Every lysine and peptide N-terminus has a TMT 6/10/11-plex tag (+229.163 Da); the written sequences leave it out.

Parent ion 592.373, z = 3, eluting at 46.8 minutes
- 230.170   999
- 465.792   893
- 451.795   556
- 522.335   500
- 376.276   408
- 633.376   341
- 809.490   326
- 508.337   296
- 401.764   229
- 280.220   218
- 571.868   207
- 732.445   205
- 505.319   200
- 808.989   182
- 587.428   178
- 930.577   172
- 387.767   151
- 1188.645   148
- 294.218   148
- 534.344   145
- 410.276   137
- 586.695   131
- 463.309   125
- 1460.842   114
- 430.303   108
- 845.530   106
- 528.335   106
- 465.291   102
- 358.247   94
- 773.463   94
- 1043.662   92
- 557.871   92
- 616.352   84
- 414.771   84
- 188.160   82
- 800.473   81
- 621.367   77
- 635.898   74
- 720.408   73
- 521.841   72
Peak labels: y1 +K 376.276 | y2 +E 505.319 | y3 +Q 633.376 | y4 +V 732.445 | y5 +L 845.530 | b1 +K 587.428 | b1²⁺ 294.218 | b2²⁺ +Q 358.247 | b3²⁺ +S 401.764 | b4 +Q 930.577 | b4²⁺ 465.792 | b5 +L 1043.662 | b5²⁺ 522.335 | b6²⁺ +V 571.868 | b7²⁺ +Q 635.898 | y3-NH3 616.352 | prec-NH3³⁺ 586.695 | whole tag 230.170
Peptide matches:
1) KQSQLVQEK	0.99
Mods: only the fixed ones; Calculated mass: 1774.0921 Da; Cleavages seen: 8 of 8; Protein: Alpha-taxilin (TXLNA, P40222); Position in protein: 216-224; Taxon: Homo sapiens

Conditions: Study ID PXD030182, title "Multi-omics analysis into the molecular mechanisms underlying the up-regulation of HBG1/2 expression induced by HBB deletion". Sample source (organism): Homo sapiens. Experimental condition: strain: HUDEP2; material: cells; mixed conditions: wild type and HBB knockout. Enzyme used for proteolysis: trypsin. The instrument in this experiment was LTQ Orbitrap; ions were fragmented by HCD.